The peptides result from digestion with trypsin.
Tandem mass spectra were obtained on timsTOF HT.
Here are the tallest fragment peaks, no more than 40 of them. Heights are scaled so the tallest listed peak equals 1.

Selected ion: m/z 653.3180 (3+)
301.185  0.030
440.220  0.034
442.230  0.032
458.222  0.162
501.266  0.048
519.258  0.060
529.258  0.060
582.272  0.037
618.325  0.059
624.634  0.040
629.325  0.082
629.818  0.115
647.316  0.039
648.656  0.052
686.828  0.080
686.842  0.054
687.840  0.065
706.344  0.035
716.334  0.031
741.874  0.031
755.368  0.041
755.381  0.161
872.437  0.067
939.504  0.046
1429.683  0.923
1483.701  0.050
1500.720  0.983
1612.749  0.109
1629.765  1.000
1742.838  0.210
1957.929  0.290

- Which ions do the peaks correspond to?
  440.220 b5-H2O | 458.222 b5 | 501.266 a6 | 519.258 y5 | 529.258 b6 | 618.325 y6 | 629.325 y12++ | 647.316 precursor-H2O+++ | 686.828 y13++ | 706.344 y14-H2O++ | 755.381 y7 | 939.504 y9 | 1429.683 y14 | 1483.701 y15-NH3 | 1500.720 y15 | 1612.749 y16-NH3 | 1629.765 y16 | 1742.838 y17 | 1957.929 precursor

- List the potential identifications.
  1) SGALEAGDGNFALHVDAASR	0.99

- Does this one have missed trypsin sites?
  None.